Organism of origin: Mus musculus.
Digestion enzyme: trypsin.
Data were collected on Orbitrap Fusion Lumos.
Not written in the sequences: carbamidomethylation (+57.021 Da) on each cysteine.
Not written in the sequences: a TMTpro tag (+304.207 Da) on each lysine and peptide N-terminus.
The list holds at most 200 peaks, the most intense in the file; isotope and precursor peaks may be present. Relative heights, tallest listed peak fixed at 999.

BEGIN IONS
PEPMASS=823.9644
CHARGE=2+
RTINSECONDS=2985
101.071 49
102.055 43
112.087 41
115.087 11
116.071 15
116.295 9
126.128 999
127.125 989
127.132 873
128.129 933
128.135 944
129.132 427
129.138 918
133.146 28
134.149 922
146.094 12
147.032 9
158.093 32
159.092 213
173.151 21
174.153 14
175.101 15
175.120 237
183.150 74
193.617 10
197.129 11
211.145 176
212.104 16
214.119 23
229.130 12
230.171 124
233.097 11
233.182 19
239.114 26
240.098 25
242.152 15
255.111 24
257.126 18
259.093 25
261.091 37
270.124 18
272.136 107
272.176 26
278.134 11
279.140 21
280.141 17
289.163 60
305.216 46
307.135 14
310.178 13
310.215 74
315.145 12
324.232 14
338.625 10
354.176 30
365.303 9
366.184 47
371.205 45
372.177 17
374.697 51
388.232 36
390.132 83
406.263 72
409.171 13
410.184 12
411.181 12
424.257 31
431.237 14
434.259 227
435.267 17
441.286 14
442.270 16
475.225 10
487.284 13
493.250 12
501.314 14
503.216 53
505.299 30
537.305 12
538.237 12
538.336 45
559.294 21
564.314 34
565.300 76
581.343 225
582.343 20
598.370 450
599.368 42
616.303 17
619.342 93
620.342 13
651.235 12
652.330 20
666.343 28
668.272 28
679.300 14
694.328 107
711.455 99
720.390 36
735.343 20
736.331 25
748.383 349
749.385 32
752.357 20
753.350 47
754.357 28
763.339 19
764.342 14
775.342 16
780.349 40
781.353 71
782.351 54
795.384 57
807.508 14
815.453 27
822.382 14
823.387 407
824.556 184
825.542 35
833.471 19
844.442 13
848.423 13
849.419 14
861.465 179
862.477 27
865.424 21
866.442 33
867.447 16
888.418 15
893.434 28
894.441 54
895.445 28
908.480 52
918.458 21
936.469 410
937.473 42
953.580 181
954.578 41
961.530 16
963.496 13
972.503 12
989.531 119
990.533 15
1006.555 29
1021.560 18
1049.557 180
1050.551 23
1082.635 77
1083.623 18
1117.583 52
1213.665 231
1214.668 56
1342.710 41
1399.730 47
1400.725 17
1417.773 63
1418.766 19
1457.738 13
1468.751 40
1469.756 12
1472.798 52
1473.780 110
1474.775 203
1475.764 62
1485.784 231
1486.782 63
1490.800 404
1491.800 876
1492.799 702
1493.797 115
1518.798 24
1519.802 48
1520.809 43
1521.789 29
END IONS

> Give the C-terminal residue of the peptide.
That is arginine (R).

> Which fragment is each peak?
102.055 is imm(E) | 112.087 is imm(R-NH3) | 126.128 is reporter ion | 127.125 is reporter ion | 127.132 is reporter ion | 128.129 is reporter ion | 128.135 is reporter ion | 129.132 is reporter ion | 129.138 is reporter ion | 133.146 is reporter ion | 134.149 is reporter ion | 158.093 is y_1-NH3 | 175.120 is y_1 | 272.136 is y_2-NH3 | 289.163 is y_2 | 305.216 is cleaved tag | 310.215 is PLV internal | 324.232 is LIP internal | 371.205 is y_3-NH3 | 372.177 is EEL internal | 388.232 is y_3 | 390.132 is MEE internal | 406.263 is a_1 | 424.257 is PLVN internal | 434.259 is b_1 | 435.267 is b_1 M+1 | 501.314 is y_4 | 503.216 is MEEL internal | 537.305 is a_2 | 565.300 is b_2 | 581.343 is y_5-NH3 | 582.343 is y_5-NH3 M+1 | 598.370 is y_5 | 599.368 is y_5 M+1 | 666.343 is a_3 | 711.455 is y_6 | 807.508 is y_7-NH3 | 815.453 is parent-NH3 2+ | 908.480 is a_5 | 918.458 is b_5-H2O | 936.469 is b_5 | 937.473 is b_5 M+1 | 953.580 is y_8 | 954.578 is y_8 M+1 | 1021.560 is a_6 | 1049.557 is b_6 | 1050.551 is b_6 M+1 | 1213.665 is y_10 | 1214.668 is y_10 M+1 | 1472.798 is b_10

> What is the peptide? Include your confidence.
EMEELIPLVNR
Conf.: almost certain

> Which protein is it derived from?
Dynamin-3 (Dnm3, Q8BZ98), residues 5 to 15.